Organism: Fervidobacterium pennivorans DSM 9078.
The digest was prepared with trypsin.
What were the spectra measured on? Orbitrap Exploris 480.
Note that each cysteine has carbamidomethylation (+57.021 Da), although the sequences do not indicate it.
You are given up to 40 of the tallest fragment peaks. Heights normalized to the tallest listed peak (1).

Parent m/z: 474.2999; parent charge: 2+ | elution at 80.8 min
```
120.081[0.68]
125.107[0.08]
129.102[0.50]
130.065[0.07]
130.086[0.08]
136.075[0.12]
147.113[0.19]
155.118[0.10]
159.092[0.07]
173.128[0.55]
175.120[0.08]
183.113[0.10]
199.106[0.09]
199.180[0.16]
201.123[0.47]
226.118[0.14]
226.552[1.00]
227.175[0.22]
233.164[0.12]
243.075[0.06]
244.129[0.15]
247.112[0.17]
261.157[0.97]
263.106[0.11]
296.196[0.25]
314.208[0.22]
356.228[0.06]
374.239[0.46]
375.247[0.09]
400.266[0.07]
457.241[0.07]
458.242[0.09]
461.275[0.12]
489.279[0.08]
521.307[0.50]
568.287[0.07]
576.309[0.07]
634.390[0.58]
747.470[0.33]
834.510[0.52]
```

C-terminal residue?
Lysine [K].

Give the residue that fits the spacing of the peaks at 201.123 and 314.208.
Delta = 113.085; match: leucine or isoleucine (L/I) (residue mass 113.084).

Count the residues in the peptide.
It contains 8 residues.

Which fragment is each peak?
147.113 [y1 +K]; 261.157 [y2 +N]; 374.239 [y3 +L]; 521.307 [y4 +F]; 634.390 [y5 +L]; 747.470 [y6 +I]; 834.510 [y7 +S]; 201.123 [b2 +LS]; 314.208 [b3 +I]; 129.102 [y1-H2O]; 130.086 [y1-NH3]; 244.129 [y2-NH3]; 356.228 [y3-H2O]; 183.113 [b2-H2O]; 296.196 [b3-H2O]; 173.128 [a2]; 199.180 [internal IL-CO]; 227.175 [internal IL]; 461.275 [internal SILF]; 120.081 [immonium F]

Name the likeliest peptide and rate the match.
{"LSILFLNK": 0.99}